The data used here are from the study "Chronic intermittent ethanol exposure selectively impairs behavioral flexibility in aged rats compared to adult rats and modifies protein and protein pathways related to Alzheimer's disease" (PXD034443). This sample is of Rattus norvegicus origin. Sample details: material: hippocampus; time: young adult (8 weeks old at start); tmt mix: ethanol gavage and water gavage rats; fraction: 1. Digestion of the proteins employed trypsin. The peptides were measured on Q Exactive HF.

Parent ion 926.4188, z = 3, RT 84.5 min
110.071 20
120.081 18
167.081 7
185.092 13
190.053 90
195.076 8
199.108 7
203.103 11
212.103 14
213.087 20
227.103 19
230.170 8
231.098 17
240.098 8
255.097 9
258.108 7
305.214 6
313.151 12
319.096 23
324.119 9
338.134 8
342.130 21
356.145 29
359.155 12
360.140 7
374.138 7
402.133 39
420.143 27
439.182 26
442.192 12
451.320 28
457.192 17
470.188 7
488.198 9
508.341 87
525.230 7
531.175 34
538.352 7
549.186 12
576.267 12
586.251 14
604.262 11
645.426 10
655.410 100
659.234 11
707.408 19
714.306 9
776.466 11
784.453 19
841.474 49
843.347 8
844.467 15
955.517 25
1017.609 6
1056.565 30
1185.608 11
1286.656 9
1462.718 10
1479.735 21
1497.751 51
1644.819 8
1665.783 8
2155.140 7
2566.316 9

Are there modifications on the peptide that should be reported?
Yes, this peptide has acetylation on the N-terminus, oxidation on M1 and a TMTpro tag on K21.

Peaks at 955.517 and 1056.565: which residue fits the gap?
Difference 101.048, in line with threonine (T) (residue mass 101.048).

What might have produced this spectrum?
(+42.01)-M(+15.99)ETEQPEETFPNTETNGEFGK(+304.21)
Assignment confidence: confident
Could also be: none in contention

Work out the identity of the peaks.
m/z 451.320: y1+
m/z 508.341: y2+
m/z 655.410: y3+
m/z 784.453: y4+
m/z 841.474: y5+
m/z 955.517: y6+
m/z 1056.565: y7+
m/z 1185.608: y8+
m/z 1286.656: y9+
m/z 1497.751: y11+
m/z 1644.819: y12+
m/z 190.053: b1+
m/z 319.096: b2+
m/z 420.143: b3+
m/z 549.186: b4+
m/z 1479.735: y11-H2O+
m/z 255.097: b2-CH4SO+
m/z 356.145: b3-CH4SO+
m/z 402.133: b3-H2O+
m/z 531.175: b4-H2O+
m/z 659.234: b5-H2O+
m/z 199.108: internal PE-CO
m/z 203.103: internal ET-CO
m/z 212.103: internal PN
m/z 213.087: internal ET-H2O
m/z 227.103: internal PE
m/z 231.098: internal ET
m/z 240.098: internal EQ-H2O
m/z 258.108: internal EQ
m/z 313.151: internal PNT
m/z 342.130: internal ETE-H2O
m/z 359.155: internal TEQ
m/z 360.140: internal ETE
m/z 442.192: internal PNTE
m/z 457.192: internal PEET
m/z 488.198: internal ETEQ
m/z 604.262: internal PEETF
m/z 120.081: imm. F
m/z 305.214: whole tag

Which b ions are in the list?
b1, b2, b3 and b4.

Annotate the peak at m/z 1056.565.
m/z 1056.565, ion y7+, the last 7 residues (TNGEFGK), charge 1+.

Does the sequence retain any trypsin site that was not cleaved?
Missed sites: 0.